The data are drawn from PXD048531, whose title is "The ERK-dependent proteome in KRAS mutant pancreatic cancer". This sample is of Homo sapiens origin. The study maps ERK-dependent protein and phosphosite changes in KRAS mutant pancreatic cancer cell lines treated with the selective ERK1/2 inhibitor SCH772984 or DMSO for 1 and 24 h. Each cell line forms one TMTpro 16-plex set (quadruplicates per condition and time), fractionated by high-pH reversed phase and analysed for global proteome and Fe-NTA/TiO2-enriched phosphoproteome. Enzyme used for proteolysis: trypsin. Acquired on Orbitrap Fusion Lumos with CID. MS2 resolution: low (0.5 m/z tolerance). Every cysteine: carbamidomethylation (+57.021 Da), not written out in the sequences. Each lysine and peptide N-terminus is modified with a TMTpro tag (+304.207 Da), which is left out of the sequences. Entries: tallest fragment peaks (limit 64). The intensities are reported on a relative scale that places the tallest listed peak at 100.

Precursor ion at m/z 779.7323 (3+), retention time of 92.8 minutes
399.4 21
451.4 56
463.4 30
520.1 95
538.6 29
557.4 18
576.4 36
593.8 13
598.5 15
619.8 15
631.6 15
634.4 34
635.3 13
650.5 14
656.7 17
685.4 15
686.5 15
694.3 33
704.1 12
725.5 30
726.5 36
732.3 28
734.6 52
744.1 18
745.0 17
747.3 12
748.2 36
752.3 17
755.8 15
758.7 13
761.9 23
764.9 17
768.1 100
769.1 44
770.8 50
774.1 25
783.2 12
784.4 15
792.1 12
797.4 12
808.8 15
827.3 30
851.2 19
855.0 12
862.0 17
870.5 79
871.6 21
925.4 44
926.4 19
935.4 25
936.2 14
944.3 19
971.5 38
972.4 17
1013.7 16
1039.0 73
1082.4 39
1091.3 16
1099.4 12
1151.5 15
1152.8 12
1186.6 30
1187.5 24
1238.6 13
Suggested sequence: ESLYQLLSQTSPENMHR
Probability correct: 99%
Chemical formula: C94[13C]7H162N26[15N]2O33S; Precursor mass error: -0.2 ppm; Backbone bonds with an ion: 13 of 16; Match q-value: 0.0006; Precursor neutral mass: 2336.175 Da; Order not fixed by the main ion series: E1-L3, N14-M15
Fragment ions:
399.4 21 none
451.4 56 none
463.4 30 none
520.1 95 none
538.6 29 none
557.4 18 y4
576.4 36 none
593.8 13 y10 2+
598.5 15 none
619.8 15 b8 2+
631.6 15 none
634.4 34 b3
635.3 13 b3 M+1
650.5 14 y11 2+
656.7 17 none
685.4 15 none
686.5 15 y5
694.3 33 none
704.1 12 none
725.5 30 b10-H2O 2+
726.5 36 none
732.3 28 none
734.6 52 b10 2+
744.1 18 none
745.0 17 none
747.3 12 none
748.2 36 none
752.3 17 none
755.8 15 none
758.7 13 none
761.9 23 none
764.9 17 none
768.1 100 none
769.1 44 none
770.8 50 y13 2+
774.1 25 parent-H2O 3+
783.2 12 y6
784.4 15 none
792.1 12 none
797.4 12 b4
808.8 15 none
827.3 30 none
851.2 19 none
855.0 12 none
862.0 17 none
870.5 79 y7
871.6 21 y7 M+1
925.4 44 b5
926.4 19 b5 M+1
935.4 25 none
936.2 14 none
944.3 19 none
971.5 38 y8
972.4 17 y8 M+1
1013.7 16 b15 2+
1039.0 73 none
1082.4 39 b16 2+
1091.3 16 none
1099.4 12 y9
1151.5 15 none
1152.8 12 none
1186.6 30 y10
1187.5 24 y10 M+1
1238.6 13 b8